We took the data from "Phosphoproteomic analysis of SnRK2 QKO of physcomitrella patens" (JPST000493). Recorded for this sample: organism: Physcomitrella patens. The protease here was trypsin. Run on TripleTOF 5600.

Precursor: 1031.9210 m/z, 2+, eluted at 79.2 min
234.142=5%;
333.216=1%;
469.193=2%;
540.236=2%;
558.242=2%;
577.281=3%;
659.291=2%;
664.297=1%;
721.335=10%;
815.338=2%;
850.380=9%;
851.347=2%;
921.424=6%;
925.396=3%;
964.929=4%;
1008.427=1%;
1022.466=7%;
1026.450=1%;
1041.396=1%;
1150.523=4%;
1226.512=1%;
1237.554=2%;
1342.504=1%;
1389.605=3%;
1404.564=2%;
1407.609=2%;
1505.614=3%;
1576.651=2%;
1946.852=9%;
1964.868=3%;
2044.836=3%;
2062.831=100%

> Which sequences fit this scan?
EVEEATS[Phospho]SGATAEGSDEVSK
Match probability: 0.95
Also possible: none close

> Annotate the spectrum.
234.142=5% [y2];
333.216=1% [y3];
469.193=2% [b4-H2O];
540.236=2% [b5-H2O];
558.242=2% [b5];
577.281=3% [y5];
659.291=2% [b6];
664.297=1% [unassigned];
721.335=10% [y7];
815.338=2% [b8-H3PO4];
850.380=9% [y8];
851.347=2% [unassigned];
921.424=6% [y9];
925.396=3% [unassigned];
964.929=4% [unassigned];
1008.427=1% [unassigned];
1022.466=7% [y10];
1026.450=1% [unassigned];
1041.396=1% [b10];
1150.523=4% [y12];
1226.512=1% [unassigned];
1237.554=2% [y13];
1342.504=1% [b13];
1389.605=3% [unassigned];
1404.564=2% [y14];
1407.609=2% [y15-H3PO4];
1505.614=3% [y15];
1576.651=2% [y16];
1946.852=9% [unassigned];
1964.868=3% [unassigned];
2044.836=3% [unassigned];
2062.831=100% [p]

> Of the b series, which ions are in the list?
b5, b6, b10 and b13.

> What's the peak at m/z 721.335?
The peak at m/z 721.335 is assigned to y7, which represents the last 7 residues (GSDEVSK), charge 1+.